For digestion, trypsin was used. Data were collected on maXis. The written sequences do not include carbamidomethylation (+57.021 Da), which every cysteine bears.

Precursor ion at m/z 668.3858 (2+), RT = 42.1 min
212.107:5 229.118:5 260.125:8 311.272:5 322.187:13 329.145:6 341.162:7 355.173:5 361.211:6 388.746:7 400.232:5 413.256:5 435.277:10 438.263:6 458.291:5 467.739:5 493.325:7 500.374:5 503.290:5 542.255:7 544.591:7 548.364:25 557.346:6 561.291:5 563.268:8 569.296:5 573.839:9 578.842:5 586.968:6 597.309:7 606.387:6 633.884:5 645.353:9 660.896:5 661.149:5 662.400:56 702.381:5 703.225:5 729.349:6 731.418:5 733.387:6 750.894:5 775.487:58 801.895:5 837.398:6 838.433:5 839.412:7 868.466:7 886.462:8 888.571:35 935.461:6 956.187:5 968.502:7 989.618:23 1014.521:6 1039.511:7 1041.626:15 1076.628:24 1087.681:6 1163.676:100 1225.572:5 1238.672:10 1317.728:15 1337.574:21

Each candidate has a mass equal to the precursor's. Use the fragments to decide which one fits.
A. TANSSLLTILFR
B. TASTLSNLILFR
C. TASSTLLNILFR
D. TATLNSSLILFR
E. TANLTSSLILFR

Choose C, TASSTLLNILFR. b and y ions matched to peaks: 4 for A, 8 for B, 10 for C, 4 for D and 4 for E.

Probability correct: 99%
Ions assigned: 260.125: b3 | 322.187: y2 | 329.145: b4-H2O | 435.277: y3 | 548.364: y4 | 561.291: b6 | 573.839: y10-NH3^2 | 662.400: y5 | 775.487: y6 | 888.571: y7 | 989.618: y8 | 1163.676: y10